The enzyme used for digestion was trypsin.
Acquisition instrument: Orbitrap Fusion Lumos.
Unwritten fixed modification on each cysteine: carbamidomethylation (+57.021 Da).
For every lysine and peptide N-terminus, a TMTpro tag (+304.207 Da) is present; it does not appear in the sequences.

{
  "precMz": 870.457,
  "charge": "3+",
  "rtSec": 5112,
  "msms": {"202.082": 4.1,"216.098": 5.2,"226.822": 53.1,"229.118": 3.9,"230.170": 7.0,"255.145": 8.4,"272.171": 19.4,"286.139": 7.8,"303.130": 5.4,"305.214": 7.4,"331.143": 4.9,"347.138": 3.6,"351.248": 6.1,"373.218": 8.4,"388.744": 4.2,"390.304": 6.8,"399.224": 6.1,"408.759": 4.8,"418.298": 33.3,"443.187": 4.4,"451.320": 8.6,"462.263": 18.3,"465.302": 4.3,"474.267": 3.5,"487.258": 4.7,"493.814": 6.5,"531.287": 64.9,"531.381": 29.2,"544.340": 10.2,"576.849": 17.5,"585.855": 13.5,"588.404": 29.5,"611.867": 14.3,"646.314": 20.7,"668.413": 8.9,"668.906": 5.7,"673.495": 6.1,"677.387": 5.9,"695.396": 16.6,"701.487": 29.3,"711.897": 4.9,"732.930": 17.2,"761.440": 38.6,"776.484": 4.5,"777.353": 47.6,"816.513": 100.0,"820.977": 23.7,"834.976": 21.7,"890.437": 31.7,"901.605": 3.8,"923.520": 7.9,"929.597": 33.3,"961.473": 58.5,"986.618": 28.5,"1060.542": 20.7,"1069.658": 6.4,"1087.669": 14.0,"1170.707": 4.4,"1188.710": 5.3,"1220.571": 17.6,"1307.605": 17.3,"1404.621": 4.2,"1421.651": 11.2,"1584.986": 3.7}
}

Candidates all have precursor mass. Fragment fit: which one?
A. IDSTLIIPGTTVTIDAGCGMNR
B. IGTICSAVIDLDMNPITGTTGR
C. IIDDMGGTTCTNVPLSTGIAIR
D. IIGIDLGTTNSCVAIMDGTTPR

D

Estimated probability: 99%
Assigned peaks: 272.17 [y2]; 373.22 [y3]; 474.27 [y4]; 531.29 [y5]; 646.31 [y6]; 777.35 [y7]; 890.44 [y8]; 961.47 [y9]; 1060.54 [y10]; 1220.57 [y11]; 1307.61 [y12]; 1421.65 [y13]; 418.30 [b1]; 531.38 [b2]; 588.40 [b3]; 701.49 [b4]; 816.51 [b5]; 929.60 [b6]; 986.62 [b7]; 1087.67 [b8]; 1188.71 [b9]; 255.15 [y2-NH3]; 1404.62 [y13-NH3]; 1069.66 [b8-H2O]; 1170.71 [b9-H2O]; 390.30 [a1]; 673.50 [a4]; 901.61 [a6]; 202.08 [internal NS]; 216.10 [internal TN]; 229.12 [internal ID]; 286.14 [internal GID]; 303.13 [internal TNS]; 331.14 [internal CVA]; 347.14 [internal SCV]; 399.22 [internal IGID]; 305.21 [cleaved tag]